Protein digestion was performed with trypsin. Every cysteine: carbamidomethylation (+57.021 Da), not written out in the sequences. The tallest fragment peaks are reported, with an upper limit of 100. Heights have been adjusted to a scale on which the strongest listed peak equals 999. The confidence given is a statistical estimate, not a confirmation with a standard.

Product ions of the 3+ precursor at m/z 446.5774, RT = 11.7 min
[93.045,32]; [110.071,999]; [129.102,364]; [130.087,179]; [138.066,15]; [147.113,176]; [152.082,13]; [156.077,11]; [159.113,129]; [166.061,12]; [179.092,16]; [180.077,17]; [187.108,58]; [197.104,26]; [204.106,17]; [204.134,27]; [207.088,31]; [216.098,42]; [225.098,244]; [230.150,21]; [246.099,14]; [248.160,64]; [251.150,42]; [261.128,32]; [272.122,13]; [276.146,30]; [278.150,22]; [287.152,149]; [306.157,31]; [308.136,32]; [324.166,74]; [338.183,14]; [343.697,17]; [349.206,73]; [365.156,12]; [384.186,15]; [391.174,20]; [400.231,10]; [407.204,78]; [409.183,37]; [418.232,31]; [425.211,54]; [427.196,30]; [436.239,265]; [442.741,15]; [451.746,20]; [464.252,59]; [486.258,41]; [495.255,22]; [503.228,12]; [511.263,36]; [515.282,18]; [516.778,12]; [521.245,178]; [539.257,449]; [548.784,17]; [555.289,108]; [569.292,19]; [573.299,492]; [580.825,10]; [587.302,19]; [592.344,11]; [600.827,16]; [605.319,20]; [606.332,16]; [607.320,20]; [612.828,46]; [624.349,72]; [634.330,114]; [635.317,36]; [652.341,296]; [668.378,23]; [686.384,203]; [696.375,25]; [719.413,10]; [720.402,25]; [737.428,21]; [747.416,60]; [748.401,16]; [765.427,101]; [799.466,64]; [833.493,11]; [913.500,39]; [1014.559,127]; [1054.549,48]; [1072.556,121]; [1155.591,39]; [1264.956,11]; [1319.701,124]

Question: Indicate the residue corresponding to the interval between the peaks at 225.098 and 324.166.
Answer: The residue matching the gap of 99.068 is valine (V), residue mass 99.068.

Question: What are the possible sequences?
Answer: HSVTNLLHSTTK
ID confidence: very strong, 99%

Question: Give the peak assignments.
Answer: 147.113 -> y1 | 248.160 -> y2 | 349.206 -> y3 | 436.239 -> y4 | 573.299 -> y5 | 287.152 -> y5^2 | 686.384 -> y6 | 343.697 -> y6^2 | 799.466 -> y7 | 400.231 -> y7^2 | 913.500 -> y8 | 1014.559 -> y9 | 600.827 -> y11^2 | 225.098 -> b2 | 324.166 -> b3 | 425.211 -> b4 | 539.257 -> b5 | 652.341 -> b6 | 765.427 -> b7 | 451.746 -> b8^2 | 495.255 -> b9^2 | 129.102 -> y1-H2O | 130.087 -> y1-NH3 | 230.150 -> y2-H2O | 418.232 -> y4-H2O | 555.289 -> y5-H2O | 278.150 -> y5-H2O^2 | 668.378 -> y6-H2O | 207.088 -> b2-H2O | 306.157 -> b3-H2O | 407.204 -> b4-H2O | 204.106 -> b4-H2O^2 | 521.245 -> b5-H2O | 261.128 -> b5-H2O^2 | 634.330 -> b6-H2O | 635.317 -> b6-NH3 | 747.416 -> b7-H2O | 748.401 -> b7-NH3 | 442.741 -> b8-H2O^2 | 486.258 -> b9-H2O^2 | 1072.556 -> b10-H2O | 587.302 -> b11-H2O^2 | 197.104 -> a2 | 511.263 -> a5 | 624.349 -> a6 | 737.428 -> a7 | 159.113 -> internal SV-CO | 187.108 -> internal SV | 216.098 -> internal TN | 251.150 -> internal LH | 338.183 -> internal LHS | 427.196 -> internal HSTT | 110.071 -> imm H